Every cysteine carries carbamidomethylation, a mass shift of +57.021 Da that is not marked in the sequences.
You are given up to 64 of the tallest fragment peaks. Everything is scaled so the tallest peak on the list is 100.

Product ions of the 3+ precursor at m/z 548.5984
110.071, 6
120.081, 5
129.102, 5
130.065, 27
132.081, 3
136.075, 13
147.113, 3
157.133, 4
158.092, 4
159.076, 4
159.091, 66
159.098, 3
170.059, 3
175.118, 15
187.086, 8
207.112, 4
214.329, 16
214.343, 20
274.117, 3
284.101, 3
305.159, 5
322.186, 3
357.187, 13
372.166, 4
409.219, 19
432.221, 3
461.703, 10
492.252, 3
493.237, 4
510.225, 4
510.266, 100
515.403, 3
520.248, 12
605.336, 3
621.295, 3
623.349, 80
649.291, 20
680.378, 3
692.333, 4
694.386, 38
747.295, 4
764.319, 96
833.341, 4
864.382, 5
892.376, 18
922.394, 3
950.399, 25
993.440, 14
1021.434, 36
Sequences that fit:
1. RAEYEDWAITSFR (prob. 99%)
Calculated monoisotopic mass: 1642.7740 Da
Backbone bonds with an ion: 10 of 12
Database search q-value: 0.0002
Source protein: 5-methyltetrahydropteroyltriglutamate--homocysteine methyltransferase (metE, B9L8D5)
Position in protein: 610-622
Peaks accounted for:
110.071, 6 ?
120.081, 5 F immonium
129.102, 5 ?
130.065, 27 ?
132.081, 3 ?
136.075, 13 Y immonium
147.113, 3 ?
157.133, 4 ?
158.092, 4 y1-NH3
159.076, 4 ?
159.091, 66 W immonium
159.098, 3 ?
170.059, 3 ?
175.118, 15 y1
187.086, 8 ?
207.112, 4 ?
214.329, 16 ?
214.343, 20 ?
274.117, 3 ?
284.101, 3 ?
305.159, 5 y2-NH3
322.186, 3 y2
357.187, 13 b3
372.166, 4 ?
409.219, 19 y3
432.221, 3 y7-NH3^2
461.703, 10 ?
492.252, 3 y4-H2O
493.237, 4 y4-NH3
510.225, 4 ?
510.266, 100 y4
515.403, 3 ?
520.248, 12 b4
605.336, 3 y5-H2O
621.295, 3 a5
623.349, 80 y5
649.291, 20 b5
680.378, 3 ?
692.333, 4 ?
694.386, 38 y6
747.295, 4 b6-NH3
764.319, 96 b6
833.341, 4 ?
864.382, 5 ?
892.376, 18 ?
922.394, 3 ?
950.399, 25 b7
993.440, 14 a8
1021.434, 36 b8

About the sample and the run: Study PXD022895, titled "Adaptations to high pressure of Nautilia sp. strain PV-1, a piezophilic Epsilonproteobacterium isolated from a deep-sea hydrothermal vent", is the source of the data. Material from Nautilia sp. PV-1 was analysed. Recorded for this sample: strain: PV-1; material: cells; genome: NZ_CP026530. Proteolytic enzyme: trypsin. The measurements were made on Q Exactive HF.